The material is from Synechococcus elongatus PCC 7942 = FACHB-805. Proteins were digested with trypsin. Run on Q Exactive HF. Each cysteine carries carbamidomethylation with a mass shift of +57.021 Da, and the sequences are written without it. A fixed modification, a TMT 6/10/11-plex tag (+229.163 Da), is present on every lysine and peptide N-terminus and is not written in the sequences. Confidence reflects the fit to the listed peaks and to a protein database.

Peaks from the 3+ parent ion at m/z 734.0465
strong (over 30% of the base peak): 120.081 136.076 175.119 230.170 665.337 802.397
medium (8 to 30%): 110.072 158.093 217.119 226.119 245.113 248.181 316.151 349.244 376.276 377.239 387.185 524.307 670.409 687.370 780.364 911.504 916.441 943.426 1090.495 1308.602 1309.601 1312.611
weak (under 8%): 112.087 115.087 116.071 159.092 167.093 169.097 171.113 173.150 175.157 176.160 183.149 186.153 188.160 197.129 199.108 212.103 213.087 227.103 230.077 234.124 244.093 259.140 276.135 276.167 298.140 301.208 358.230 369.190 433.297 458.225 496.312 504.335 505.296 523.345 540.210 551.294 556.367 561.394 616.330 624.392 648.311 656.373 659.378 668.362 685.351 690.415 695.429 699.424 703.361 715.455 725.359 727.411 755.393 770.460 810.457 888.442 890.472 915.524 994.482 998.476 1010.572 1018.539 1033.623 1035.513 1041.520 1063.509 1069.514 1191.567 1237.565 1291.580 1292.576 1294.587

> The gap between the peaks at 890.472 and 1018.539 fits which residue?
The difference is 128.067, which corresponds to glutamine (Q), residue mass 128.059.

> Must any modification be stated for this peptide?
No reportable modification.

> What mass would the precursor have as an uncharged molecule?
Subtract 1.00728 from the m/z and multiply the result by 3: 2199.118 Da.

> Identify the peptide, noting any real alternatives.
{"QFYSGEGAIQYAPEAIAR": 0.99}

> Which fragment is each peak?
175.119,y1
656.373,y6
727.411,y7
890.472,y8
1018.539,y9
358.230,b1
505.296,b2
668.362,b3
755.393,b4
998.476,b7
1069.514,b8
158.093,y1-NH3
1041.520,a8
112.087,R-NH3 immonium
120.081,F immonium
136.076,Y immonium
230.170,cleaved tag